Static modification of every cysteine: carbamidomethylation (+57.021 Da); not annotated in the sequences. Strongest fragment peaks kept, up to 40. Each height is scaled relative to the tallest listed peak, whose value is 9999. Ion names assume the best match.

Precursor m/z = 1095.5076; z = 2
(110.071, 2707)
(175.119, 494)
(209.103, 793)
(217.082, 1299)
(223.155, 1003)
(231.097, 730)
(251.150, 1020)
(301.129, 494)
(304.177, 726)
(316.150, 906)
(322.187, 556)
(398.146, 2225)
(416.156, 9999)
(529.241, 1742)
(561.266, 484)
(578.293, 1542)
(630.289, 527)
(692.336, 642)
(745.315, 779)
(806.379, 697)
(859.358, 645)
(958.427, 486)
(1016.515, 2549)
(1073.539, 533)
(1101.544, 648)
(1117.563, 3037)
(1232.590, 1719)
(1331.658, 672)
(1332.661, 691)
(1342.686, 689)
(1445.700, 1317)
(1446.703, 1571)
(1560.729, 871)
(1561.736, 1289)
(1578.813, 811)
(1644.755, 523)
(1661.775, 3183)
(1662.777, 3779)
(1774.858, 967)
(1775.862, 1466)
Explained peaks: y1 +R = 175.119 | y4 +PYE[+14.0157] = 578.293 | y5 +N = 692.336 | y6 +N = 806.379 | y8 +PI = 1016.515 | y9 +T = 1117.563 | y10 +D = 1232.590 | y11 +V = 1331.658 | y12 +N = 1445.700 | y13 +D = 1560.729 | y14 +T = 1661.775 | y15 +I = 1774.858 | b3 +DYH = 416.156 | b4 +I = 529.241 | b5 +T = 630.289 | b6 +D = 745.315 | b7 +N = 859.358 | b8 +V = 958.427 | y4-17 = 561.266 | y14-17 = 1644.755 | b3-18 = 398.146 | internal TD = 217.082 | internal HI-28 = 223.155 | internal HI = 251.150 | internal YH = 301.129 | internal VDT = 316.150 | immonium H = 110.071 | y11 M+1 = 1332.661 | y12 M+1 = 1446.703 | y13 M+1 = 1561.736 | y14 M+1 = 1662.777 | y15 M+1 = 1775.862
Shortlist: {"DYHITDNVDTPINNPYE[+14.0157]R": "85%"}
Modifications: methylation on E17
Monoisotopic mass: 2189.0025 Da
Error: -0.9 ppm
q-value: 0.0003

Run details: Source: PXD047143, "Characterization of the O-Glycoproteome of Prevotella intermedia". The sample derives from Prevotella intermedia ATCC 25611 = DSM 20706. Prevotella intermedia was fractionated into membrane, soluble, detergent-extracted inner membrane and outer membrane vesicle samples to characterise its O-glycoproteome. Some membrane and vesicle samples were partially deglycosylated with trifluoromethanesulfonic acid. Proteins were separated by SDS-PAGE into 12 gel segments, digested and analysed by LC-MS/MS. The proteins were cleaved with trypsin. How were the spectra acquired? On Orbitrap Fusion Lumos, using HCD.